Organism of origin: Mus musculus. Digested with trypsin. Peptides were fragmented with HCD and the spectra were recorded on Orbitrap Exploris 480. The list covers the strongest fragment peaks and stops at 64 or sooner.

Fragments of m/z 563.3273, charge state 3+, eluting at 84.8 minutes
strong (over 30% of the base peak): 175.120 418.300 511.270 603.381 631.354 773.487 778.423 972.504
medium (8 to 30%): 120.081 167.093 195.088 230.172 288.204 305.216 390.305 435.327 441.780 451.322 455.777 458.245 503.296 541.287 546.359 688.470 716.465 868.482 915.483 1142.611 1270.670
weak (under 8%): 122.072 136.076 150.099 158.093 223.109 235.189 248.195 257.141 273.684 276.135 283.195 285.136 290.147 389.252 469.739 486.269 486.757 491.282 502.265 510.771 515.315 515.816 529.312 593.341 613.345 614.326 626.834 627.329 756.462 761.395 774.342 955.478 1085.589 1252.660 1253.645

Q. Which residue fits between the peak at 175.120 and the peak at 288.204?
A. The observed gap, 113.084, agrees with the residue mass of leucine or isoleucine (L/I), 113.084.

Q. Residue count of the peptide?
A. 12 residues long.

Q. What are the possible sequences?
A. [+304.2071]-LQGLGHFQNTIR - near certain, 99%

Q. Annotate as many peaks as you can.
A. 120.081 [imm. F] | 158.093 [y1-NH3+] | 167.093 [internal-GH-CO] | 175.120 [y1+] | 195.088 [internal-GH] | 257.141 [internal-HF-CO] | 276.135 [internal-FQ] | 285.136 [internal-HF] | 288.204 [y2+] | 305.216 [cleaved tag] | 389.252 [y3+] | 390.305 [a1+] | 418.300 [b1+] | 455.777 [b6++] | 458.245 [y7++] | 486.269 [y4-NH3+] | 486.757 [y8++] | 503.296 [y4+] | 529.312 [b7++] | 546.359 [b2+] | 593.341 [b8++] | 603.381 [b3+] | 613.345 [y5-H2O+] | 614.326 [y5-NH3+] | 626.834 [y11-H2O++] | 627.329 [y11-NH3++] | 631.354 [y5+] | 688.470 [a4+] | 716.465 [b4+] | 756.462 [b5-NH3+] | 761.395 [y6-NH3+] | 773.487 [b5+] | 778.423 [y6+] | 915.483 [y7+] | 955.478 [y8-NH3+] | 972.504 [y8+] | 1085.589 [y9+] | 1142.611 [y10+] | 1252.660 [y11-H2O+] | 1253.645 [y11-NH3+] | 1270.670 [y11+]

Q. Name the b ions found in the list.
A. b1, b2, b3, b4, b5, b6, b7 and b8.